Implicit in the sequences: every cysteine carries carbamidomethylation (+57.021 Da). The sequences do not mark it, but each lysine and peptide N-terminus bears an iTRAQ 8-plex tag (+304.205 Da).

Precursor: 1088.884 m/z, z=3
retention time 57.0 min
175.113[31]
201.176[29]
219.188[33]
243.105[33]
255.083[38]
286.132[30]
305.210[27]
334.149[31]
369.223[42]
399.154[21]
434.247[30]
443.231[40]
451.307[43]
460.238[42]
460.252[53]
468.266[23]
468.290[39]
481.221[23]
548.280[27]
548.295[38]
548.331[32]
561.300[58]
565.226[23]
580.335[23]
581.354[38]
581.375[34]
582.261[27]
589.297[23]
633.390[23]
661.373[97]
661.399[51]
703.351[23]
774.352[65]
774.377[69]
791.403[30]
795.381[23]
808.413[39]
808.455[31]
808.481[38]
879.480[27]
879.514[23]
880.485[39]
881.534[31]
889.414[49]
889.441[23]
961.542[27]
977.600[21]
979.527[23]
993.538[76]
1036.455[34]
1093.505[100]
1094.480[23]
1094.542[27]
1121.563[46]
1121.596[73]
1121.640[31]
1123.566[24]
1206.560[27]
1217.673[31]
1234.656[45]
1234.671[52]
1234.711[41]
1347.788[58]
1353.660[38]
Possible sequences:
  ENIFANQLLFGSSGEFLGFDANEPTSR (prob. 0.99)
Mods: only the fixed ones
Formula: C139[13C]7H218N37[15N]O47
Bonds covered: 17 of 26
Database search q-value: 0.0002
Precursor neutral mass: 3263.630 Da
Residues whose order the peaks leave open: L9-E15, P24-R27
Ion assignments: b(1) = 434.25 | y(4)-NH3 = 443.23 | y(4) = 460.25 | b(2) = 548.30 | y(5) = 589.30 | a(3) = 633.39 | b(3) = 661.37 | y(6) = 703.35 | y(7) = 774.38 | b(4) = 808.46 | b(5) = 879.48 | y(8) = 889.41 | b(6) = 993.54 | y(9) = 1036.46 | y(10) = 1093.51 | b(7) = 1121.60 | y(11) = 1206.56 | b(8) = 1234.67 | y(12) = 1353.66

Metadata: The biological material was derived from Arachis hypogaea. Recorded for this sample: run type: fraction series; material: shell; extract: high-pH reversed-phase peptide fraction; itraq channels: mixed treatment conditions. Enzyme: trypsin. The mass spectrometer was TripleTOF 5600.